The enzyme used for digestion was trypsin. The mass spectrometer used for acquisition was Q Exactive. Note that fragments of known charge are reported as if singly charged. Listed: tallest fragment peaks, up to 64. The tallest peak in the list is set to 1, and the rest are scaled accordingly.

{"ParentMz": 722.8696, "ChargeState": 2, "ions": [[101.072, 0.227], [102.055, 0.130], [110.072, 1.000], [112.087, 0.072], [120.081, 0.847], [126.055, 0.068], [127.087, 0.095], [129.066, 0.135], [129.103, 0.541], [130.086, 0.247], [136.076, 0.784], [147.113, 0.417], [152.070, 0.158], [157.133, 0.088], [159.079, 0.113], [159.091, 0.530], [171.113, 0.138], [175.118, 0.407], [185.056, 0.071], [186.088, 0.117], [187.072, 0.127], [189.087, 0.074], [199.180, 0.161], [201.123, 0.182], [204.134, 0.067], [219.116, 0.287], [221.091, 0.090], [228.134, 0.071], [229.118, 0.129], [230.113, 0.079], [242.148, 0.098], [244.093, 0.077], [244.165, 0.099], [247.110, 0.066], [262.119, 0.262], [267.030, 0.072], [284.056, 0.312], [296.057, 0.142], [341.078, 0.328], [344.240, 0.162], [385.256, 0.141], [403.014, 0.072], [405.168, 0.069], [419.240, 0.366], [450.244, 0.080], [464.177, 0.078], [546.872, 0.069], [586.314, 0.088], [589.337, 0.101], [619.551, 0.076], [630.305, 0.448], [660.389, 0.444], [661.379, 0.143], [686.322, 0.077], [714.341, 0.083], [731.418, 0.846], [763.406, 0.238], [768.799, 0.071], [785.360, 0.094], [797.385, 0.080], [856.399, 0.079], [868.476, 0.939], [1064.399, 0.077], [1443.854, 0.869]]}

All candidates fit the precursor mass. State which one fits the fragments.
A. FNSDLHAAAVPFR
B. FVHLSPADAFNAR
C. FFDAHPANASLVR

A.

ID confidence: high
Peak identities:
  175.118 y1
  419.240 y3
  589.337 y5
  660.389 y6
  731.418 y7
  868.476 y8
  262.119 b2
  464.177 b4
  785.360 b7
  856.399 b8
  242.148 int(AAV)
  110.072 immonium H
  112.087 immonium R-NH3
  120.081 immonium F